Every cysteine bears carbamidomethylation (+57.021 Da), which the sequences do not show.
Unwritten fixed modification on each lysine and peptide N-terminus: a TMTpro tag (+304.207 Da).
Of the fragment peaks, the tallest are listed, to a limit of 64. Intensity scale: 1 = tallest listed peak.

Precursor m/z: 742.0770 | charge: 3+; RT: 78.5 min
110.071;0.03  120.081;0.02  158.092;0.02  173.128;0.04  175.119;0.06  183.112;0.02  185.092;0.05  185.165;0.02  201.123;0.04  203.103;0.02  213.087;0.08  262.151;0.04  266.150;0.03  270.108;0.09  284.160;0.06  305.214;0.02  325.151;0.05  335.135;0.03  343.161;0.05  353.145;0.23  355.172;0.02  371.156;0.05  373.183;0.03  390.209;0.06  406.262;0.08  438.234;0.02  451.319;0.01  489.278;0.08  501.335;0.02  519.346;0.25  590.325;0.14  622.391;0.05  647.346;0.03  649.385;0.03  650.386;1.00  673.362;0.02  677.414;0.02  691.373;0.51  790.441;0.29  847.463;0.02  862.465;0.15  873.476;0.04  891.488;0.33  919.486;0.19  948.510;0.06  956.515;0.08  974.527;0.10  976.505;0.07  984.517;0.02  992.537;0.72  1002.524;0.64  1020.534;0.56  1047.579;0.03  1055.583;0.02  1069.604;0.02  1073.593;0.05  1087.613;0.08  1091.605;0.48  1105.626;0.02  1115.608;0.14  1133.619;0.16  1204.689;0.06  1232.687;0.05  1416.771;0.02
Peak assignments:
m/z 175.12: y1 +R
m/z 262.15: y2 +S
m/z 390.21: y3 +Q
m/z 489.28: y4 +V
m/z 590.33: y5 +T
m/z 691.37: y6 +T
m/z 790.44: y7 +V
m/z 891.49: y8 +T
m/z 992.54: y9 +T
m/z 1091.61: y10 +V
m/z 1204.69: y11 +I
m/z 406.26: b1 +T
m/z 519.35: b2 +I
m/z 650.39: b3 +M
m/z 862.47: b5 +PD
m/z 919.49: b6 +G
m/z 1020.53: b7 +T
m/z 1133.62: b8 +I
m/z 1232.69: b9 +V
m/z 158.09: y1-NH3
m/z 373.18: y3-NH3
m/z 673.36: y6-H2O
m/z 873.48: y8-H2O
m/z 974.53: y9-H2O
m/z 1073.59: y10-H2O
m/z 501.34: b2-H2O
m/z 1002.52: b7-H2O
m/z 1115.61: b8-H2O
m/z 1416.77: b11-H2O
m/z 622.39: a3
m/z 1105.63: a8
m/z 173.13: internal VT-CO
m/z 183.11: internal VT-H2O
m/z 185.09: internal PD-CO
m/z 201.12: internal VT
m/z 203.10: internal TT
m/z 213.09: internal PD
m/z 270.11: internal PDG
m/z 371.16: internal PDGT
m/z 305.21: intact tag
Proposed peptide: TIMPDGTIVTTVTTVQSR
Assignment confidence: 99%
Modified residues: only the fixed ones
Formula: C89[13C]7H167N23[15N]2O32S
Calculated mass: 2223.2105 Da
Precursor error: -0.6 ppm
Cleavages seen: 16 of 17
Protein match: C2CD2-like (C2cd2l, F7EUW3)
Species: Rattus norvegicus
Neutral mass: 2223.209 Da
Stretches of unproven order: P4-D5

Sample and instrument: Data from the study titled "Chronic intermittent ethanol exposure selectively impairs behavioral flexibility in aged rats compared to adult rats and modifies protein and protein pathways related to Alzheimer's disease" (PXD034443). Sample: Rattus norvegicus. Recorded for this sample: material: hippocampus; time: aged (70 weeks old at start); tmt mix: ethanol gavage and water gavage rats; fraction: 17. enzyme=trypsin. What were the spectra measured on? Q Exactive HF.